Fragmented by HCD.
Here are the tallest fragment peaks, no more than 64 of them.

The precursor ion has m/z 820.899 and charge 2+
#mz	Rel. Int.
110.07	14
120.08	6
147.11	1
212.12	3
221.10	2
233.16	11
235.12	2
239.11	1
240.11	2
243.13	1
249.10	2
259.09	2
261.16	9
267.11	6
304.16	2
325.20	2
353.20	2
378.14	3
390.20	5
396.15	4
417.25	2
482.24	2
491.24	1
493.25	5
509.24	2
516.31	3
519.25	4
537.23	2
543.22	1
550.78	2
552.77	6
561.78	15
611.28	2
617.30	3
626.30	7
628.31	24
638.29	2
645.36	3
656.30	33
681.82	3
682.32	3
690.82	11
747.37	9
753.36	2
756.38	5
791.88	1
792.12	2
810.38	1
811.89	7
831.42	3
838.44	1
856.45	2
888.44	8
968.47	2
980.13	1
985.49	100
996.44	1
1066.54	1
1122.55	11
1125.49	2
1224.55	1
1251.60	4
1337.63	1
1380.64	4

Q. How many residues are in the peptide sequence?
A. It has 14 residues.

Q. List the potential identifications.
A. FLEEHPGGEEVLRE (very high, 99%)

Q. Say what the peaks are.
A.
* 110.07 = immonium H
* 120.08 = immonium F
* 233.16 = a2
* 235.12 = HP internal
* 239.11 = EH-CO internal
* 243.13 = LE internal
* 249.10 = EH-H2O internal
* 259.09 = EE internal
* 261.16 = b2
* 267.11 = EH internal
* 304.16 = y2
* 378.14 = EEH-H2O internal
* 390.20 = b3
* 396.15 = EEH internal
* 417.25 = y3
* 493.25 = y9^2
* 516.31 = y4
* 519.25 = b4
* 552.77 = y10-H2O^2
* 561.78 = y10^2
* 617.30 = y11-H2O^2
* 626.30 = y11^2
* 628.31 = a5
* 638.29 = b5-H2O
* 645.36 = y5
* 656.30 = b5
* 681.82 = y12-H2O^2
* 682.32 = y12-H2O^2 iso1
* 690.82 = y12^2
* 747.37 = b13^2
* 753.36 = b6
* 810.38 = b7
* 811.89 = prec-H2O^2
* 831.42 = y7
* 888.44 = y8
* 968.47 = y9-NH3
* 985.49 = y9
* 996.44 = b9
* 1122.55 = y10
* 1125.49 = b10
* 1224.55 = b11
* 1251.60 = y11
* 1337.63 = b12
* 1380.64 = y12

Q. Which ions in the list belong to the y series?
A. y2, y3, y4, y5, y7, y8, y9, y10, y11 and y12.

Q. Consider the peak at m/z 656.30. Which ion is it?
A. m/z 656.30 corresponds to b5, i.e. the first 5 residues (FLEEH), charge 1+.

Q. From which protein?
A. Cytochrome b5 (CYB5A, P00167), residues 40 to 53.

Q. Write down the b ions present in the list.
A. b2, b3, b4, b5, b6, b7, b9, b10, b11, b12 and b13.